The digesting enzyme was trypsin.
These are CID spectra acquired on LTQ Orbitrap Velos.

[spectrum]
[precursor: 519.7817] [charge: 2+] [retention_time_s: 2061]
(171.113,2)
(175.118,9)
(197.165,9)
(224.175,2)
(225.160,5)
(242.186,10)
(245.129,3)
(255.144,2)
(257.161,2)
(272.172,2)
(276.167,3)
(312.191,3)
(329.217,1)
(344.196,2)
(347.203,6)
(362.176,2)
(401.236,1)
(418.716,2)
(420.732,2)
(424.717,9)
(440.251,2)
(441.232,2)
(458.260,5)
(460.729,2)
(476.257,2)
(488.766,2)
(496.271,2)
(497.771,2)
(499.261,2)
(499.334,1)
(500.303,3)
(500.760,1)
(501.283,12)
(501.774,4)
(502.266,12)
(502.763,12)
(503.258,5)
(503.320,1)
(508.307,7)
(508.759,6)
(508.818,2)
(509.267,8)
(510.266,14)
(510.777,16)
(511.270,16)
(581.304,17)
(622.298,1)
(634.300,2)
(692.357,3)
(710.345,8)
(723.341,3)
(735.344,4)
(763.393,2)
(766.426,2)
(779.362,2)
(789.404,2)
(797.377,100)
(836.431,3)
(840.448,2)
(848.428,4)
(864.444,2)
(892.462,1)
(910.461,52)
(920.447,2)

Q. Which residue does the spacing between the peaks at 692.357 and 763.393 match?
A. Taking the difference yields 71.036, in agreement with alanine (A), residue mass 71.037.

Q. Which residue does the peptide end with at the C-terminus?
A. R, arginine.

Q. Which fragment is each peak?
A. 175.12 [y1]; 224.18 [b2-H2O]; 225.16 [b2-NH3]; 242.19 [b2]; 276.17 [y2]; 312.19 [b3-NH3]; 329.22 [b3]; 347.20 [y3]; 440.25 [b4-H2O]; 441.23 [b4-NH3]; 458.26 [b4]; 510.27 [y4]; 510.78 [prec-H2O++]; 511.27 [prec-NH3++]; 581.30 [y5]; 692.36 [b6]; 710.35 [y6]; 763.39 [b7]; 779.36 [y7-H2O]; 797.38 [y7]; 864.44 [b8]; 910.46 [y8]

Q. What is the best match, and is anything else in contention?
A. KISQ[+0.9840]AYATR [very strong]

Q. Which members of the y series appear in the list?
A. y1, y2, y3, y4, y5, y6, y7 and y8.

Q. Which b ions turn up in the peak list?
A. b2, b3, b4, b6, b7 and b8.

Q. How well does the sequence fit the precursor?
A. The deviation from the calculated m/z of 519.7826 is -1.6 ppm.

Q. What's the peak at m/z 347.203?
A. m/z: 347.203 | Ion: y3 | Description: the last 3 residues (ATR), charge 1+